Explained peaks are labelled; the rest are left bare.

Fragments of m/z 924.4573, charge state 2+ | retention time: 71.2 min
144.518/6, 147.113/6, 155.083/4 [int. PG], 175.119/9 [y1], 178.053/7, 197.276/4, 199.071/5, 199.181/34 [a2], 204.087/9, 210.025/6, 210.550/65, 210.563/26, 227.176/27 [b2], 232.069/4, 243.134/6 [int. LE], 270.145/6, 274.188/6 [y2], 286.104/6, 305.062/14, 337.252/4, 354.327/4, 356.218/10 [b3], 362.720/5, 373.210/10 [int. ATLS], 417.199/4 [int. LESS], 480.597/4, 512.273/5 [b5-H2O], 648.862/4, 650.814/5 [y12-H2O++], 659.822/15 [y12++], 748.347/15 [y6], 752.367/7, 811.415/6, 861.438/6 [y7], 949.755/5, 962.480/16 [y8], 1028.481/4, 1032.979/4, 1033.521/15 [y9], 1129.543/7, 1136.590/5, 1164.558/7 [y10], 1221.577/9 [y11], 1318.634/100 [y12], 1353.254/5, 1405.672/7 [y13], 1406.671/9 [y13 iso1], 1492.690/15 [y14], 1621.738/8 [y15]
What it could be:
#1 ILESSPGMATLSEEEVR (prob. 0.99)
Modified residues: none
Molecular formula: C77H130N20O30S
Monoisotopic mass: 1846.8982 Da
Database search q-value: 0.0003
From protein: Calcitonin (Calca, P70160)
Protein positions: 31-47
Precursor neutral mass: 1846.900 Da
Termini: one end was not made by the enzyme
Order not fixed by the main ion series: S12-E15

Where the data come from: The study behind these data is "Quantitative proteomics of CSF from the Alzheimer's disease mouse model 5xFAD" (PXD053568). The sample originates from Mus musculus. The sample: material: cerebrospinal fluid. Proteolysis was carried out with trypsin. MS2 spectra: HCD, acquired on Q Exactive HF.